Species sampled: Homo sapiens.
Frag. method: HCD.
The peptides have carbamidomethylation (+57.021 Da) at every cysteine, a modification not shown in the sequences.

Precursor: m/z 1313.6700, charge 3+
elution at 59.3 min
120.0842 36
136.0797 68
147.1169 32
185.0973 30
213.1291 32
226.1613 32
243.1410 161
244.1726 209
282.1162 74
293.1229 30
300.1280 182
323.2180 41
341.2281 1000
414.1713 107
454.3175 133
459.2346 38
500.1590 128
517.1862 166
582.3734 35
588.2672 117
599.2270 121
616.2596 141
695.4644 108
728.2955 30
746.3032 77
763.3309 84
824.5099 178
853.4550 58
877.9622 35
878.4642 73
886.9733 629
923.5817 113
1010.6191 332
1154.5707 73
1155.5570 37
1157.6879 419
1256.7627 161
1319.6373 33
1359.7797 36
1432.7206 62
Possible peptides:
1. (ac)-MRFLTQRLGPGLVDAAQAQPSDNCIFSVELQLPPK, 0.50
2. MRFLTQRLGPGLVDAAQAQPSDNCIFSVELQLPPK(ac), 0.05
3. something else, 0.45
Same sequence; the site is what is uncertain.
Neutral mass: 3937.988 Da
Annotation for the first candidate: -